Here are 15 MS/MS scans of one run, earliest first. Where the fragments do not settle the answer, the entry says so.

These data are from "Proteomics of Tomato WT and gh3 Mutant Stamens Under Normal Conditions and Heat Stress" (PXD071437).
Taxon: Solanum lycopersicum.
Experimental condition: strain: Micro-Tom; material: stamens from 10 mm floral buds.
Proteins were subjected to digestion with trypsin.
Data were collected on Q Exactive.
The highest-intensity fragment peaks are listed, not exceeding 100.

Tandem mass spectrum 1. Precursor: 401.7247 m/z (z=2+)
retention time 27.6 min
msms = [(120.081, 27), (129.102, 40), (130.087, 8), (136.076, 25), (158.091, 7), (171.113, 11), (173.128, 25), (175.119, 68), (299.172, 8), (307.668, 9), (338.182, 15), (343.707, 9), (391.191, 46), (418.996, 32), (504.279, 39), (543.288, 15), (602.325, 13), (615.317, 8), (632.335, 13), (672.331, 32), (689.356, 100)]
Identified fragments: none made
Leading candidate: unknown

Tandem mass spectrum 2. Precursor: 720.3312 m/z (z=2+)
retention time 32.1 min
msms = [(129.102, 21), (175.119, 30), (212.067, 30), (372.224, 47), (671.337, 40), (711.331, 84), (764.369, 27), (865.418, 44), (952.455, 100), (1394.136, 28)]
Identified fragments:
mz,ion
175.119,y1
764.369,y7
865.418,y8
952.455,y9
711.331,precursor-H2O++
Leading candidate: QSNGTSTSNLSGMR
Assignment confidence: 90%
PTMs: none
Formula: C54H94N20O24S
Protein: t-SNARE coiled-coil homology domain-containing protein (LOC101246033, A0A3Q7JY27)
Taxon: Solanum lycopersicum

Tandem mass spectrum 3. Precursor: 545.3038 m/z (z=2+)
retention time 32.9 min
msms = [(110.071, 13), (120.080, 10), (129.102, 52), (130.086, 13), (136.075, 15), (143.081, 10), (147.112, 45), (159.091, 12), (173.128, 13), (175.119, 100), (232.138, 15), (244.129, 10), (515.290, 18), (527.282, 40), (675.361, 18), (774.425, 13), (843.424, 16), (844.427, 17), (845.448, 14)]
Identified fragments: none made
Leading candidate: unknown

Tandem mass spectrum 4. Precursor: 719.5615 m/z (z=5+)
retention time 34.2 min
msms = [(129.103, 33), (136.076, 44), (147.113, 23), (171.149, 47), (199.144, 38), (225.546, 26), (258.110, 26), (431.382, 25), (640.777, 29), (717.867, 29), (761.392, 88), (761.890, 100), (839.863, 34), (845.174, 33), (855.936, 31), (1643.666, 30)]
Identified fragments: none made
Leading candidate: unknown

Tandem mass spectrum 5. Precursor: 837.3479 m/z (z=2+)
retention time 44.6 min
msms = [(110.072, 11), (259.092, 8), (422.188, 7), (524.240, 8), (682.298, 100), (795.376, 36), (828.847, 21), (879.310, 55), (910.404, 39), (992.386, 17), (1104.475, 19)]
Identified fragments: none made
Leading candidate: not identified

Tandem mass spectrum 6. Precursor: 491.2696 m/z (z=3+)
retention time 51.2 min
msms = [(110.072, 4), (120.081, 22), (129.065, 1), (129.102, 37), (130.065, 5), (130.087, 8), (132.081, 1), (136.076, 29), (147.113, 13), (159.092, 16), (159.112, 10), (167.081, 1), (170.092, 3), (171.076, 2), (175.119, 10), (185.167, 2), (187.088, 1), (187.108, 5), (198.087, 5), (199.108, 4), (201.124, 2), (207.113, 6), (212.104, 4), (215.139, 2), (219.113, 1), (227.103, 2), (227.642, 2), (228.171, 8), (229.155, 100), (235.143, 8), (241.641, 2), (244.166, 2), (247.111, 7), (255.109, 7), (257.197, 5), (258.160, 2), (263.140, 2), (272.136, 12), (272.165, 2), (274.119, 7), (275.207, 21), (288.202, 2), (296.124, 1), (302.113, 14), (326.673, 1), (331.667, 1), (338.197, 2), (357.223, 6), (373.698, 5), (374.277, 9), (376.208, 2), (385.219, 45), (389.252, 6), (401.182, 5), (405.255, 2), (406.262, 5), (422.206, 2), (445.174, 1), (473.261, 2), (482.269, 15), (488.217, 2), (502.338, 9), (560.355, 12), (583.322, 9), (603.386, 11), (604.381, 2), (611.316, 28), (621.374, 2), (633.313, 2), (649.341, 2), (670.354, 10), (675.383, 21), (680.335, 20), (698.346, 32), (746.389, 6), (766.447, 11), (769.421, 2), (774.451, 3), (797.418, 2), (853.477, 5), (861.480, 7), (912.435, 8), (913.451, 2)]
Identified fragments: none made
Leading candidate: none found

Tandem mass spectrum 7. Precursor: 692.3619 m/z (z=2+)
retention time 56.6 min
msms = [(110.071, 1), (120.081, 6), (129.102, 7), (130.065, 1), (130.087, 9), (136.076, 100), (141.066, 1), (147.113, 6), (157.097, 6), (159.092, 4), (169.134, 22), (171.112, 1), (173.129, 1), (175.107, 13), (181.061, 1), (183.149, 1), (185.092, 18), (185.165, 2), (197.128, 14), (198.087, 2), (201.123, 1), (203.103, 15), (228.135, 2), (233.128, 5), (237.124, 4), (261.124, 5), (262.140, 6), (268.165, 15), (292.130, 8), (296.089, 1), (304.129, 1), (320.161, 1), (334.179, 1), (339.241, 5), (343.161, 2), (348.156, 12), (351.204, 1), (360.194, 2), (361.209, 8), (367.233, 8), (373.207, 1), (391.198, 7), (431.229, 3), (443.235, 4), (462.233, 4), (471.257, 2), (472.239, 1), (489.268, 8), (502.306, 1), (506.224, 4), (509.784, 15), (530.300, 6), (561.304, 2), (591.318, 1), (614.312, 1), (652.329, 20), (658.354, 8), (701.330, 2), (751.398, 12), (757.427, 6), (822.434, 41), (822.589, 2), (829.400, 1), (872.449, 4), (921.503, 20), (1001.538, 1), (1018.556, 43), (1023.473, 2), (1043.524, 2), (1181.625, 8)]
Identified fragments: none made
Leading candidate: no confident match

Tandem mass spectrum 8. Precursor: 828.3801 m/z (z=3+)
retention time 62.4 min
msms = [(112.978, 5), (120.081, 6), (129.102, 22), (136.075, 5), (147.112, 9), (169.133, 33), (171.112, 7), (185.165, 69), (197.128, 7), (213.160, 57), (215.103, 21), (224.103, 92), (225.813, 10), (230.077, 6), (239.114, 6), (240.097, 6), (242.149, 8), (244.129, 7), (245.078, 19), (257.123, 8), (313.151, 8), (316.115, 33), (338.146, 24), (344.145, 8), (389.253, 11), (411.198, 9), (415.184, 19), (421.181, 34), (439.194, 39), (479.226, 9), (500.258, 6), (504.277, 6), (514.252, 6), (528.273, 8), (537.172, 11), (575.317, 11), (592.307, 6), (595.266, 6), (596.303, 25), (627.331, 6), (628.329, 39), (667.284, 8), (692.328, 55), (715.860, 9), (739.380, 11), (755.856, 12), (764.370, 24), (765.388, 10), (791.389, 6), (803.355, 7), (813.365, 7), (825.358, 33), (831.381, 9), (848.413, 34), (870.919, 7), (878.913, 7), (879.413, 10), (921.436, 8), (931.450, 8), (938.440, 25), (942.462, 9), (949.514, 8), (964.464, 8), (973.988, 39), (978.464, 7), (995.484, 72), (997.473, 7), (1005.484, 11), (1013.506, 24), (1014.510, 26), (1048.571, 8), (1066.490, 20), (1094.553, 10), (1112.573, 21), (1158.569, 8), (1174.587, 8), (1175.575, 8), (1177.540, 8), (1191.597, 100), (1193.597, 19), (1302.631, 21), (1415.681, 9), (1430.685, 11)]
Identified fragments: none made
Leading candidate: none found

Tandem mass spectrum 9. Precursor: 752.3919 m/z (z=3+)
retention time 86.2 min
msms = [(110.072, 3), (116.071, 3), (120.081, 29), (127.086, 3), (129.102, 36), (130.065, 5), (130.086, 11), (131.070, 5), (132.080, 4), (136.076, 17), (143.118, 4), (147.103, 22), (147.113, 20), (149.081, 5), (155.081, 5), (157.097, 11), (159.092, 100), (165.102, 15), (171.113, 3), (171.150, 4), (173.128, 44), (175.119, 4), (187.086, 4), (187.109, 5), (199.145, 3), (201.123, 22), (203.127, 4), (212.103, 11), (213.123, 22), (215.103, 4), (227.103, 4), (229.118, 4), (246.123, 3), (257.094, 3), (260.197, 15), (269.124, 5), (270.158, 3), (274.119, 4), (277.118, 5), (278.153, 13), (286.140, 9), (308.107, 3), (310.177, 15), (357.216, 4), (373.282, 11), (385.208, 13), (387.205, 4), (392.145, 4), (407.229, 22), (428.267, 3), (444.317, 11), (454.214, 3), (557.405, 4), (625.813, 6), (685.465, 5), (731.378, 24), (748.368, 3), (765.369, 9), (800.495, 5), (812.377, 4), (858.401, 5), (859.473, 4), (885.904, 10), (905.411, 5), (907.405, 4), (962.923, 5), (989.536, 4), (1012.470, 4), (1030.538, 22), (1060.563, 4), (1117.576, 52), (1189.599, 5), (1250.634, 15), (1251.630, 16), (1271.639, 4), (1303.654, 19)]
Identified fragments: none made
Leading candidate: not identified

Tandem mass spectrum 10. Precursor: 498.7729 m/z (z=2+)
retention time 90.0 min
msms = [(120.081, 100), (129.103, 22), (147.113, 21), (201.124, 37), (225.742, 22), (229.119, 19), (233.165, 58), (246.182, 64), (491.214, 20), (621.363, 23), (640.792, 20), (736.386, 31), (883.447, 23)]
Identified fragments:
mz,ion
147.113,y1
246.182,y2
621.363,y5
736.386,y6
883.447,y7
129.103,y1-H2O
233.165,a2
201.124,internal-DL-CO
229.119,internal-DL
491.214,internal-DLFD
120.081,imm. F
Leading candidate: IFDLFDVK
Assignment confidence: 98%
PTMs: none
Formula: C49H73N9O13
Protein: Calcineurin B-like protein (SlCBL1, G5EM33)
Taxon: Solanum lycopersicum

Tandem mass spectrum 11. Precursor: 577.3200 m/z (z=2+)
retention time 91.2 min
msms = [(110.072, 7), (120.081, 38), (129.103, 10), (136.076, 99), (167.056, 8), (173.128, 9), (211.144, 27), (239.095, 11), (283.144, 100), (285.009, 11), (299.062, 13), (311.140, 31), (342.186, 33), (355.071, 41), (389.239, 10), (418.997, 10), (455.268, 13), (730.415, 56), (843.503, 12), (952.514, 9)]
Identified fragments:
mz,ion
389.239,y3
730.415,y6
843.503,y7
311.140,b2
129.103,y1-H2O
283.144,a2
211.144,internal-IP
342.186,internal-PLM
455.268,internal-IPLM
120.081,imm. F
136.076,imm. Y
Leading candidate: YFIPLMLEK
Assignment confidence: 70%

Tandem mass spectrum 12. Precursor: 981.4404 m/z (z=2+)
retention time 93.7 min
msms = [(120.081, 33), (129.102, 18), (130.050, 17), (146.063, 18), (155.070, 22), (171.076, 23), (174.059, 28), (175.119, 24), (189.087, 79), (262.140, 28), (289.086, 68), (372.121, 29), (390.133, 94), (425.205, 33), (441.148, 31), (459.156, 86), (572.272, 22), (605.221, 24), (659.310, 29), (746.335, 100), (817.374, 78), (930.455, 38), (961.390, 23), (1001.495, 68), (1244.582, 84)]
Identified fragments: none made
Leading candidate: no reliable match

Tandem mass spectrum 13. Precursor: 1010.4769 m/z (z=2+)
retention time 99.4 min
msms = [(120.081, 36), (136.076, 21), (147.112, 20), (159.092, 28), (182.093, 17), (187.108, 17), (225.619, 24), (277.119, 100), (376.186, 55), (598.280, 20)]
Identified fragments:
mz,ion
147.112,y1
277.119,b2
376.186,b3
120.081,imm. F
136.076,imm. Y
159.092,imm. W
Leading candidate: FEVWPYM(ox)ETFIEDVAK
Assignment confidence: 25%

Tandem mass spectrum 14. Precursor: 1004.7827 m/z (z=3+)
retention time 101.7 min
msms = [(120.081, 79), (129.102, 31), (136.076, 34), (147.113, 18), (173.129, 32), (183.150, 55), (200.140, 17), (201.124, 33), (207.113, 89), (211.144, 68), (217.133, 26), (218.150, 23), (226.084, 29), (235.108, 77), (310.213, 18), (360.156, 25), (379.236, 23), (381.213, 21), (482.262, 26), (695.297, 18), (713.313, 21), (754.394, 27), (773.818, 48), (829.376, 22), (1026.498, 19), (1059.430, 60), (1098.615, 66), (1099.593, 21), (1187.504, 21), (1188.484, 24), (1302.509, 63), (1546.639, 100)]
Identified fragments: none made
Leading candidate: no peptide assigned

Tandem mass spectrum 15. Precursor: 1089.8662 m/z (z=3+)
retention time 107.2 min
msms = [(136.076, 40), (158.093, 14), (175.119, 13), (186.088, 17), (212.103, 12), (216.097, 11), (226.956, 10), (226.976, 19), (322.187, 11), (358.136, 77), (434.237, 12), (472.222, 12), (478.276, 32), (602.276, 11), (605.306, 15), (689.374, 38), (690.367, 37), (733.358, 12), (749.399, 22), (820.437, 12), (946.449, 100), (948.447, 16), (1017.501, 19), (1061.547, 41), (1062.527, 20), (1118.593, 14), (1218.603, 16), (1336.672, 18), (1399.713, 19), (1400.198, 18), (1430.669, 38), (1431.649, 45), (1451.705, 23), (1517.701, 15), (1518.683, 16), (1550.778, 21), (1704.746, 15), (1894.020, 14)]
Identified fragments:
mz,ion
749.399,y6
820.437,y7
1118.593,y10
1336.672,y12
1451.705,y13
1550.778,y14
186.088,b2
358.136,b4
158.093,a2
Leading candidate: NAGDIFNTSQVIDGTAIVDSMANLATMQNKK
Assignment confidence: 90%
PTMs: none
Formula: C137H227N39O49S2
Protein: Glycosyltransferase N-terminal domain-containing protein (A0A3Q7HCG1)
Taxon: Solanum lycopersicum